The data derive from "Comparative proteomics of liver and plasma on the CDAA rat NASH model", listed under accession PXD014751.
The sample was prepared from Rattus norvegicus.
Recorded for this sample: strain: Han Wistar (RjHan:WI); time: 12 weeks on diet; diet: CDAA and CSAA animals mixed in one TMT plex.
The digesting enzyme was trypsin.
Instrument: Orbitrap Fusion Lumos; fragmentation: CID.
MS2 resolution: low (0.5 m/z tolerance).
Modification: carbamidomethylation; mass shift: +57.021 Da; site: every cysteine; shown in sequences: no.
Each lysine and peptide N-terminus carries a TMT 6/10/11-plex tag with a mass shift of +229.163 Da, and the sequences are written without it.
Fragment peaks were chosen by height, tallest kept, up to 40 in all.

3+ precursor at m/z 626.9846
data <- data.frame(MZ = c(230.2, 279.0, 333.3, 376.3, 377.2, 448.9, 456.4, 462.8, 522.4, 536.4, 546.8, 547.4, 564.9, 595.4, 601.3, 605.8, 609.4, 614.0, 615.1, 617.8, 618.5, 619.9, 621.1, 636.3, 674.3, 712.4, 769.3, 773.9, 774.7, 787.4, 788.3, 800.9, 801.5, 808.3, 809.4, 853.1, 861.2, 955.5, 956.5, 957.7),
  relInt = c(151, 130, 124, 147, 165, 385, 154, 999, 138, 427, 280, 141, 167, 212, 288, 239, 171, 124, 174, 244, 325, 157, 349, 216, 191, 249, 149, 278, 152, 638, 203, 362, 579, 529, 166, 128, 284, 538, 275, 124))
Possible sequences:
1) NSWGLHFGDQGYIR (firm, 99%)
PTMs: only the fixed ones; Monoisotopic mass: 1877.9376 Da; Mass error: -3.0 ppm; Bonds covered: 7 of 13; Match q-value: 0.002; Protein match: Cathepsin S (Ctss, Q02765); Organism: Rattus norvegicus; Order not fixed by the main ion series: N1-G4, Q10-I13
Interpreted peaks: 376.3 y6++ | 462.8 b6++ | 536.4 b7++ | 546.8 y9++ | 564.9 b8++ | 621.1 precursor-H2O+++ | 636.3 y5 | 674.3 b4 | 787.4 b5 | 788.3 b5 13C | 808.3 y7 | 809.4 y7 13C | 853.1 b13++ | 955.5 y8 | 956.5 y8 13C